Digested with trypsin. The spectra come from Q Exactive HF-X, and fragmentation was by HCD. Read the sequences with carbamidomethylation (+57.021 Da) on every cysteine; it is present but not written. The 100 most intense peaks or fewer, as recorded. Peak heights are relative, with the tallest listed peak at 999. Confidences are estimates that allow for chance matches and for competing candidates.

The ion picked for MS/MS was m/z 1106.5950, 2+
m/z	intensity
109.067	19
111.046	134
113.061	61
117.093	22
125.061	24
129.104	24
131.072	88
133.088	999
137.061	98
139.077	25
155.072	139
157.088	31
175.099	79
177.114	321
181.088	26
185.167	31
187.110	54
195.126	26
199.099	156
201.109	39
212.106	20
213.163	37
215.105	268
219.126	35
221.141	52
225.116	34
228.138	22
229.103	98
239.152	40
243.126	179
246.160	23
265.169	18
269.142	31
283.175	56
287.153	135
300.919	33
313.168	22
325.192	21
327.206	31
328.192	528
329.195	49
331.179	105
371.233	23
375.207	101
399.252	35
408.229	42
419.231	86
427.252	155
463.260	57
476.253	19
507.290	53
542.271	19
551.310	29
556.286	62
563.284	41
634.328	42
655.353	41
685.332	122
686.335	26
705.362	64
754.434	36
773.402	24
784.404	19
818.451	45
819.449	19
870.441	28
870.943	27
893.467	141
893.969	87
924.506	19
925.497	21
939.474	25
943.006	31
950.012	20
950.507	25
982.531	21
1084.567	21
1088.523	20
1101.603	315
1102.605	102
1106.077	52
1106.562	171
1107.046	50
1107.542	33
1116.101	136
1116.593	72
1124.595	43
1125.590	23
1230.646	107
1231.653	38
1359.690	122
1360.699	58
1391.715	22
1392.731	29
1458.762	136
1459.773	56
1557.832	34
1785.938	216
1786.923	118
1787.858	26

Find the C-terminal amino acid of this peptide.
Lysine, written K.

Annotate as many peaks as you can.
476.25 y5+
563.28 y6+
634.33 y7+
705.36 y8+
818.45 y9+
1101.60 y12+
551.31 y12++
1230.65 y13+
1359.69 y14+
1458.76 y15+
1557.83 y16+
1785.94 y18+
893.47 y18++
943.01 y19++
215.11 b2+
328.19 b3+
655.35 b6+
754.43 b7+
982.53 b9+
129.10 y1-H2O+
1084.57 y12-NH3+
187.11 a2+
371.23 internal SVIA
556.29 internal PMVVE
685.33 internal PMVVEE
329.20 b3+ M+1
686.34 internal PMVVEE M+1
819.45 y9+ M+1
893.97 y18++ M+1
1102.61 y12+ M+1
1231.65 y13+ M+1
1360.70 y14+ M+1
1459.77 y15+ M+1

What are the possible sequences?
1. DVIVPMVVEEPSVIAASSNGAK, 0.99

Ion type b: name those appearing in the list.
b2, b3, b6, b7 and b9.

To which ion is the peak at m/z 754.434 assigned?
For m/z 754.434, the assignment is b7+: the first 7 residues (DVIVPMV), charge 1+.

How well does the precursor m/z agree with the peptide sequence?
From the calculated m/z, 1106.5801, an error of +13.4 ppm follows.